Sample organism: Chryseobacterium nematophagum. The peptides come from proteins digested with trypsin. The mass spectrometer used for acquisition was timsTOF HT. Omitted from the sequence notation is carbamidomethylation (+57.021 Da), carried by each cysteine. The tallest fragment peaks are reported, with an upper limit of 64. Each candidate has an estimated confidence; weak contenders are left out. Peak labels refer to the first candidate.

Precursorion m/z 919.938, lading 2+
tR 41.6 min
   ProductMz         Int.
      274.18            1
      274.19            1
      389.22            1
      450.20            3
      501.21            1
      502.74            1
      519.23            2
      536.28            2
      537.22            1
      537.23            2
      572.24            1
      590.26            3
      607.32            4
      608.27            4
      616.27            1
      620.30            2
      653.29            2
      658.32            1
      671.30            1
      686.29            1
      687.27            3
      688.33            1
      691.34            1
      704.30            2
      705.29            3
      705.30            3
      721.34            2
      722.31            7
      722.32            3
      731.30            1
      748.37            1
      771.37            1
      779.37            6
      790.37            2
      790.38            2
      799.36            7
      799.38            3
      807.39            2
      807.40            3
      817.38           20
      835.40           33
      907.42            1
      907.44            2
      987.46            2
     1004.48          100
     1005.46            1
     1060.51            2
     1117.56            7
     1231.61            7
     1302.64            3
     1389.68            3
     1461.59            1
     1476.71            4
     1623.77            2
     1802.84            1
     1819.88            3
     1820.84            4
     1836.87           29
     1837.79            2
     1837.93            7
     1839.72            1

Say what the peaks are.
- y(2) +VR, 274.19
- y(3) +D, 389.22
- y(4) +F, 536.28
- y(5) +A, 607.32
- y(7) +GD, 779.37
- y(8) +Q, 907.42
- y(9) +P, 1004.48
- y(9)++, 502.74
- y(10) +I, 1117.56
- y(11) +N, 1231.61
- y(12) +A, 1302.64
- y(13) +S, 1389.68
- y(14) +S, 1476.71
- y(15) +F, 1623.77
- b(5), 450.20
- b(6) +S, 537.23
- b(7) +A, 608.27
- b(8) +N, 722.31
- b(9) +I, 835.40
- b(11) +PQ, 1060.51
- y(9)-NH3, 987.46
- b(6)-H2O, 519.23
- b(7)-H2O, 590.26
- b(8)-H2O, 704.30
- b(8)-NH3, 705.29
- b(9)-H2O, 817.38
- a(9), 807.40
- PQGDAF internal, 616.27

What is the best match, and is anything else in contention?
GSAFSSANIPQGDAFDVR [0.99]

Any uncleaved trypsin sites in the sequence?
Zero missed sites.

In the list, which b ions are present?
b5, b6, b7, b8, b9 and b11.